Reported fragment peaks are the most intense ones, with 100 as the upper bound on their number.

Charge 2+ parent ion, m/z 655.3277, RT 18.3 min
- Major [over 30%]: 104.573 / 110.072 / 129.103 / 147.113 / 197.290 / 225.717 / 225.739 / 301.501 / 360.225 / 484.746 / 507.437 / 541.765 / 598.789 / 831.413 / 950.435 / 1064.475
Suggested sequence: INGGHGEAVDNVK (almost certain)
Modifications: none
Theoretical neutral mass: 1308.6422 Da
Precursor error: -1.1 ppm
Share of listed intensity explained: 68%
Backbone bonds with an ion: 7 of 12
Neutral mass: 1308.641 Da
Marked peaks:
mz,ion
147.113,y1+
598.789,y12++
831.413,y8+
129.103,y1-H2O+
110.072,imm H
1064.475,b11+
484.746,y9++
950.435,b10+
360.225,y3+
541.765,y11++

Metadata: In terms of species, the sample is from Streptomyces peucetius subsp. caesius. The proteins had been digested by trypsin. Mass spectrometer Q Exactive HF, fragmentation HCD.